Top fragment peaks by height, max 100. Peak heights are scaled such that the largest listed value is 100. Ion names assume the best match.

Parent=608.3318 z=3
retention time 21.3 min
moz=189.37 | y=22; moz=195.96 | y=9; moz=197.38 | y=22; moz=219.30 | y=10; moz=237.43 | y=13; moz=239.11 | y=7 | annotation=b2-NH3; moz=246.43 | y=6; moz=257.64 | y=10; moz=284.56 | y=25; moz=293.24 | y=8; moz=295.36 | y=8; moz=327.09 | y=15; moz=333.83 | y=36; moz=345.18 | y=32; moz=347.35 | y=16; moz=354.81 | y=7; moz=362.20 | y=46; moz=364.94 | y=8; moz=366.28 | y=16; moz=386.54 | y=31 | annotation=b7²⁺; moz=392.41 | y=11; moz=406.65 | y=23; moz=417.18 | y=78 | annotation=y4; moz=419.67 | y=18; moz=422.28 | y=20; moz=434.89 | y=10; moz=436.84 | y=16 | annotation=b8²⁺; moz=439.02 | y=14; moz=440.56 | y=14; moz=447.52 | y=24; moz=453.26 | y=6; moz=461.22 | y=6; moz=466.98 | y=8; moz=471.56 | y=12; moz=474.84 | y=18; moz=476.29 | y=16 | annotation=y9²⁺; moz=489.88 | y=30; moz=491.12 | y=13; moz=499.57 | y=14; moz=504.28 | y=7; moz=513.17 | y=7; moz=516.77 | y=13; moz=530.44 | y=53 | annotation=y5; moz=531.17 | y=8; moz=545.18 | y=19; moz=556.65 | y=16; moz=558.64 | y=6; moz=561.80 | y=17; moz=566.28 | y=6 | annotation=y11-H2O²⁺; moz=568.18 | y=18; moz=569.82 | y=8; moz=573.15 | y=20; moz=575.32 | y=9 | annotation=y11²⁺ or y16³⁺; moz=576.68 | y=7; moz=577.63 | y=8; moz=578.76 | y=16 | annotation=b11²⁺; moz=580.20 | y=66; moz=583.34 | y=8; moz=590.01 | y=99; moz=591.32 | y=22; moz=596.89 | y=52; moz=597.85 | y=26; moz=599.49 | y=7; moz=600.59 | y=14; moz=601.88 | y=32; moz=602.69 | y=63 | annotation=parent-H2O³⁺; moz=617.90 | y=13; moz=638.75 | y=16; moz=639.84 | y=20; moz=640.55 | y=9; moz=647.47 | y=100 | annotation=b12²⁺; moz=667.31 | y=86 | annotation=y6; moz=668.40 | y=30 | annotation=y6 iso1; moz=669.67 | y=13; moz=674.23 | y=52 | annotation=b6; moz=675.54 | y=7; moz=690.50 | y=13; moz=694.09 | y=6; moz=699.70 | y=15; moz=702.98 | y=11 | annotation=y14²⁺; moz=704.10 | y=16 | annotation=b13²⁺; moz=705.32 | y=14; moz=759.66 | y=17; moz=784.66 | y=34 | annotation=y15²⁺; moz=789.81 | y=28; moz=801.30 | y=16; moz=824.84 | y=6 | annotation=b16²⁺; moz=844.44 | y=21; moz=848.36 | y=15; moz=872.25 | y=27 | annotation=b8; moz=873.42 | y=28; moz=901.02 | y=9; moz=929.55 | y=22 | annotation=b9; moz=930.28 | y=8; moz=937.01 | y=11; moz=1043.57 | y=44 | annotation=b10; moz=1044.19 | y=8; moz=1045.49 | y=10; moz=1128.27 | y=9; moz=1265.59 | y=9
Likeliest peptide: VRYAPSPTGNLHIGNAR (99%)
Elemental formula: C79H127N27O23
Precursor error: +7.5 ppm
Bond coverage: 11 of 16
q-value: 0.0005
Measured neutral mass: 1821.974 Da
Order not fixed by the main ion series: V1-R2, A4-S6, G14-A16

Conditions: Biological source: Trichococcus patagoniensis. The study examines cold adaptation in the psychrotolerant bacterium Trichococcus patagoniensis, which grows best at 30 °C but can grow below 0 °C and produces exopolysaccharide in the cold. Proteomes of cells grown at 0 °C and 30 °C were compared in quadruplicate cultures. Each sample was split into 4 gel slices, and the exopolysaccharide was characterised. The sample: strain: DSM 18806T; material: cells; treatment: growth at 30 °C; extract: French press lysate, in-gel tryptic digest; fraction: gel slice b. Enzyme used for proteolysis: trypsin. Note that the data were acquired on LTQ Orbitrap with CID fragmentation. Fragment masses are of low resolution, good to about 0.5 m/z.